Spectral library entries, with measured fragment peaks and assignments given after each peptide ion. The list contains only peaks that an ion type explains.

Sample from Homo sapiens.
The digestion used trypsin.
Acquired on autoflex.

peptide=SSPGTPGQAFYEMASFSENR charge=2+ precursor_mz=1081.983
<peaks>
329.149; 5% [b4]
412.181; 11% [b5-H2O]
418.200; 9% [y3]
430.189; 14% [b5]
505.235; 6% [y4]
712.322; 6% [b8]
739.340; 5% [y6]
783.365; 13% [b9]
810.379; 18% [y7]
867.382; 40% [y15^2+]
930.418; 8% [b10]
994.941; 74% [y18^2+]
995.441; 100% [y18^2+ isotope]
1038.455; 6% [y19^2+]
1070.466; 6% [y9]
1072.961; 30% [precursor-H2O^2+]
1073.448; 6% [precursor-NH3^2+]
1233.516; 9% [y10]
1380.589; 6% [y11]
</peaks>
How sure: 0.99

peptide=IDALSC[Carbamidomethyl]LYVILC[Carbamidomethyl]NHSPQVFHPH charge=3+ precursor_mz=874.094
<peaks>
229.117; 52% [b2]
253.126; 20% [y2]
300.152; 83% [b3]
385.243; 31% [a4]
387.183; 18% [int. DALS]
390.195; 8% [y3]
413.241; 13% [b4]
482.261; 10% [b5-H2O]
500.268; 22% [b5]
600.284; 9% [y10^2+]
660.302; 31% [b6]
736.843; 28% [y12^2+]
773.392; 23% [b7]
793.386; 49% [y13^2+]
842.921; 47% [y14^2+]
861.436; 27% [y7]
868.086; 20% [precursor-H2O^3+]
924.452; 62% [y15^2+]
936.447; 11% [b8]
948.459; 14% [y8]
980.991; 43% [y16^2+]
1061.008; 65% [y17^2+]
1104.526; 100% [y18^2+]
1161.072; 39% [y19^2+]
1196.578; 18% [y20^2+]
1254.091; 26% [y21^2+]
</peaks>
How sure: 0.99

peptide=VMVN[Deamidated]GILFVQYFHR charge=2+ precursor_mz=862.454
<peaks>
403.162; 20% [int. MVN[Deamidated]G]
459.242; 30% [y3]
555.305; 11% [y8^2+]
611.846; 16% [y9^2+]
615.312; 18% [b6]
622.310; 15% [y4]
640.343; 33% [y10^2+]
697.871; 26% [y11^2+]
738.894; 16% [y12-NH3^2+]
747.394; 82% [y12^2+]
750.361; 28% [y5]
812.922; 35% [y13^2+]
849.432; 88% [y6]
875.472; 13% [b8]
979.469; 12% [y7-NH3]
996.503; 100% [y7]
1109.595; 58% [y8]
1279.693; 11% [y10]
1394.706; 17% [y11]
1395.729; 28% [b12-NH3]
</peaks>
How sure: 0.99